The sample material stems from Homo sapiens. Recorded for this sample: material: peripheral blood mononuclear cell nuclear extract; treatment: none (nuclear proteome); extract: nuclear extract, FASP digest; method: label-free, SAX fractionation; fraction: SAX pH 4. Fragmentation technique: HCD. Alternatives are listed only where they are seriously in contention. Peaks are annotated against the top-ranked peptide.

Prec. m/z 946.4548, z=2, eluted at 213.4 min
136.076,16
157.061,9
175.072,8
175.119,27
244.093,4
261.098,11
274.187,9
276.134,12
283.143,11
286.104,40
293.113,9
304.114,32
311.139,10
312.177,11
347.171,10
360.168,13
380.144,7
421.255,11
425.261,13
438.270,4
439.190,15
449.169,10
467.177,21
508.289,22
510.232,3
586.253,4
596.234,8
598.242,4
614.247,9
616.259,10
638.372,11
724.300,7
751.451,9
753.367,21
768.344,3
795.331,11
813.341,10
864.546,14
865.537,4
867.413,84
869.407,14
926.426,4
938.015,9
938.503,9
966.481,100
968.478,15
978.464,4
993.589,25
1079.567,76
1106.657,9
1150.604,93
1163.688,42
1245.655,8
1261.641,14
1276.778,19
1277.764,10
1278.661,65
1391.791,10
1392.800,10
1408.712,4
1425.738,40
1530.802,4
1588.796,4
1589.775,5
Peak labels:
175.119 → y1
274.187 → y2
421.255 → y3
508.289 → y4
753.367 → y6
867.413 → y7
966.481 → y8
1079.567 → y9
1150.604 → y10
1278.661 → y11
1425.738 → y12
1588.796 → y13
175.072 → b2
304.114 → b3
467.177 → b4
614.247 → b5
813.341 → b7
926.426 → b8
1261.641 → y11-NH3
1408.712 → y12-NH3
157.061 → b2-H2O
286.104 → b3-H2O
449.169 → b4-H2O
596.234 → b5-H2O
724.300 → b6-H2O
795.331 → b7-H2O
586.253 → a5
276.134 → internal FQ
283.143 → internal YF-CO
293.113 → internal EY
311.139 → internal YF
347.171 → internal FQA
380.144 → internal SEY
510.232 → internal YFQA
136.076 → imm(Y)
Shortlist:
- SSEYFQALVNNMSFVR (99%)
Mods: none; Error: +0.9 ppm; Bonds covered: 13 of 15; Precursor neutral mass: 1890.895 Da